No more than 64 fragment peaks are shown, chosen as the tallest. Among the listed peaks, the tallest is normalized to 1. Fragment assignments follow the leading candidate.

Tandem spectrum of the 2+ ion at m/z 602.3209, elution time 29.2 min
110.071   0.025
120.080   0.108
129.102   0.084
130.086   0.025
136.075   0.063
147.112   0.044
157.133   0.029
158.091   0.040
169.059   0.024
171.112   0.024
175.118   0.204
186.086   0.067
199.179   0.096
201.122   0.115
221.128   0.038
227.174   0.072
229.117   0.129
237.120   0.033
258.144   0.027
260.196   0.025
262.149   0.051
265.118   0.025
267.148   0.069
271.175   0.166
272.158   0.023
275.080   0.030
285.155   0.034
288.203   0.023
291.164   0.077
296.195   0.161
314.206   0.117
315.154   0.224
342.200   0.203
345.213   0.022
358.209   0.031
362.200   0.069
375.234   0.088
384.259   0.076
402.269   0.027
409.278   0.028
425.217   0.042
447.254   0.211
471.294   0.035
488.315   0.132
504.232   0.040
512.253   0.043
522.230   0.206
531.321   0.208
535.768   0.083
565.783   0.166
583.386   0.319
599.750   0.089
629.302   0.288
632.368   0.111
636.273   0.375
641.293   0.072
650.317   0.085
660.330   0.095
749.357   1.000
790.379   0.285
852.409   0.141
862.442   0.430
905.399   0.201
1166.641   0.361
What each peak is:
m/z 147.112: y1
m/z 291.164: y3
m/z 362.200: y4
m/z 522.230: y5
m/z 636.273: y6
m/z 749.357: y7
m/z 862.442: y8
m/z 229.117: b2
m/z 342.200: b3
m/z 129.102: y1-H2O
m/z 130.086: y1-NH3
m/z 201.122: a2
m/z 314.206: a3
Proposed peptide: LDLILNC(cam)ASGK
Probability correct: 99%
Calculated mass: 1202.6329 Da | Precursor error: -4.7 ppm | Backbone bonds with an ion: 8 of 10 | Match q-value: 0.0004 | Protein match: Enoyl reductase (ER) domain-containing protein (PPAR00522_LOCUS15430, A0A7S0VAU5) | Residues: 313-323

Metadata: Sample organism: Polytomella sp. SAG 198.80. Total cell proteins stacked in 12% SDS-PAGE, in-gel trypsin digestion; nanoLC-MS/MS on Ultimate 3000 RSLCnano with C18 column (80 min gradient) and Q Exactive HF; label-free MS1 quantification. Protein digestion was performed with trypsin. Mass spectrometer: Q Exactive HF.